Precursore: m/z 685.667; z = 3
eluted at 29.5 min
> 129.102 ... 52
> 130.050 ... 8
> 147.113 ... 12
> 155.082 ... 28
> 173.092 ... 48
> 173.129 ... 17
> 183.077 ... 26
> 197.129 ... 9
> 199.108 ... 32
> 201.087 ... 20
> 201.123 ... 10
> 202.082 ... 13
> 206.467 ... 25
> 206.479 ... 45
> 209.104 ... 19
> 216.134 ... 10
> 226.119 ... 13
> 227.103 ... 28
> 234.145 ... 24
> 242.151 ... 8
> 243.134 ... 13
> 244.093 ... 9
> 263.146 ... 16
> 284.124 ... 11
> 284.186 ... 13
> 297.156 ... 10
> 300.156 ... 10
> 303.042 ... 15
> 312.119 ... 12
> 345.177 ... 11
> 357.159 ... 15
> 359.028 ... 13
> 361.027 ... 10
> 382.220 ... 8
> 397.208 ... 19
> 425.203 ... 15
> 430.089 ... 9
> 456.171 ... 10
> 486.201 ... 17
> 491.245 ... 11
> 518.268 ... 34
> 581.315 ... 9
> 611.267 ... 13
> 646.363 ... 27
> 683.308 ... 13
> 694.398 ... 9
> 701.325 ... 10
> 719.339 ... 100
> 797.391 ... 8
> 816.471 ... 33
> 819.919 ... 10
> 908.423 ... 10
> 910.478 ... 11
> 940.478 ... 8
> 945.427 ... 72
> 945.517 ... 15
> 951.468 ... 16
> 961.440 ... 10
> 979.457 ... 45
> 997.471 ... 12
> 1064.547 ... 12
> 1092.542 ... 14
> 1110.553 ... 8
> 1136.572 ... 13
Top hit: EATDGARPQALPEPMQESK [firm, 99%]
Modifications: none; Matched intensity: 49%; From protein: Chromogranin-A (CHGA, P10645); Taxon: Homo sapiens; Cleavage: one end was not made by the enzyme
Peaks accounted for: 129.10 y1-H2O, 147.11 y1, 173.09 a2, 183.08 b2-H2O, 201.09 b2, 216.13 y2-H2O, 234.15 y2, 244.09 internal DGA, 284.12 b3-H2O, 297.16 internal PQA, 345.18 y3-H2O, 357.16 internal PMQ, 382.22 internal RPQ, 456.17 b5-H2O, 486.20 internal EPMQ, 491.25 y4, 683.31 b7-H2O, 701.33 b7, 719.34 y6, 819.92 y15++, 908.42 b9-H2O, 945.43 y8, 979.46 b10-H2O, 997.47 b10, 1092.54 b11-H2O, 1110.55 b11

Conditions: Sample organism: Homo sapiens. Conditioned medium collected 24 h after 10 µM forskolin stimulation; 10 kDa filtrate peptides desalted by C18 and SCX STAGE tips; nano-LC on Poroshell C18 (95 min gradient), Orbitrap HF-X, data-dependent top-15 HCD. The sample: material: organoid conditioned medium; treatment: forskolin; dose: 10 µM; time: 24 h secretion after 5 days differentiation; extract: 10 kDa filtrate, endogenous peptides. Digestion of the proteins employed trypsin. Peptide fragmentation: HCD.